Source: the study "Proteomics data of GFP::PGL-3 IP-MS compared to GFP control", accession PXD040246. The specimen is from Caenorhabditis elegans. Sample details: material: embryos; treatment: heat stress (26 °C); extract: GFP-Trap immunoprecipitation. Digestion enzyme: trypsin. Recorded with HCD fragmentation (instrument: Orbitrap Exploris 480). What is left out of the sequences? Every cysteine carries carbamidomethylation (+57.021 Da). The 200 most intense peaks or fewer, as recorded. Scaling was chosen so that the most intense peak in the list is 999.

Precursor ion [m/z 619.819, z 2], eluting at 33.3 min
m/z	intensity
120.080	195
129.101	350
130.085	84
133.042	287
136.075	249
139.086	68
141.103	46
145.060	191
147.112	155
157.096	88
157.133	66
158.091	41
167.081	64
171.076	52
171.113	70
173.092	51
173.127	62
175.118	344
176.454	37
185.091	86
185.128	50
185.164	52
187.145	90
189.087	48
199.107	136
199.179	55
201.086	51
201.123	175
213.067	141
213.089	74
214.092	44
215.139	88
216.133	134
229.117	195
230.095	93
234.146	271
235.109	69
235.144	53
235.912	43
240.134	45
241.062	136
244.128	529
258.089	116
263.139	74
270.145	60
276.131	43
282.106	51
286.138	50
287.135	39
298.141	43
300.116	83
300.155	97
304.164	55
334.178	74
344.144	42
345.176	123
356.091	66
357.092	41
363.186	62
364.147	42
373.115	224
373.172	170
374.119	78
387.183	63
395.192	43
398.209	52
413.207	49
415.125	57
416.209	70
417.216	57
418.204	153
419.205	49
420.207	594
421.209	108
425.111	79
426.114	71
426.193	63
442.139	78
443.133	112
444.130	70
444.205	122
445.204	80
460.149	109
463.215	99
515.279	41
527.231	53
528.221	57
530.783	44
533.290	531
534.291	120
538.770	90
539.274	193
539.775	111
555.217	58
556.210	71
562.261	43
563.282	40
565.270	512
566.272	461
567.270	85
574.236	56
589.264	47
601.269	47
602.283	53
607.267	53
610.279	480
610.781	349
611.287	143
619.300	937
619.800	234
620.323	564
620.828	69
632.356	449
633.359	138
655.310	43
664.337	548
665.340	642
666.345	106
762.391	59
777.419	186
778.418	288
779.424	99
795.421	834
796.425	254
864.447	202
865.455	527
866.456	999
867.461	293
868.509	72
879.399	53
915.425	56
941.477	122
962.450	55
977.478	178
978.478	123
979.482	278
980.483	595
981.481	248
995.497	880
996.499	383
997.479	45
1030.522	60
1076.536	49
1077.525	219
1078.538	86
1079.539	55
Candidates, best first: {"SGVEAYVIGESK": "almost certain"}
PTMs: none
Calculated monoisotopic mass: 1237.6190 Da
Intensity explained: 42%
Backbone bonds with an ion: 10 of 11
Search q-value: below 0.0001
Protein: Sorting nexin lst-4 (lst-4, Q8I4E2)
Species: Caenorhabditis elegans
Measured neutral mass: 1237.623 Da
Identified fragments: 129.101: y1-18, 130.085: y1-17, 136.075: imm. Y, 145.060: b2, 147.112: y1, 157.096: int GV, 171.113: int IG, 173.092: int EA-28, 201.086: int EA, 201.123: int VE-28, 216.133: a3, 229.117: int VE, 234.146: y2, 235.144: int YV-28, 244.128: b3, 263.139: int YV, 286.138: int GVE, 300.155: int VEA, 345.176: y3-18, 363.186: y3, 364.147: int EAY, 373.172: b4, 387.183: int IGES, 398.209: y7^2, 416.209: a5, 420.207: y4, 421.209: y4 iso1, 426.193: b5-18, 444.205: b5, 463.215: int VEAY, 515.279: y5-18, 533.290: y5, 534.291: y5 iso1, 539.274: y10-17^2, 539.775: y10-17^2 iso1, 589.264: b6-18, 607.267: b6, 632.356: y6, 633.359: y6 iso1, 795.421: y7, 796.425: y7 iso1, 866.456: y8, 867.461: y8 iso1, 977.478: y9-18, 978.478: y9-18 iso1, 995.497: y9, 996.499: y9 iso1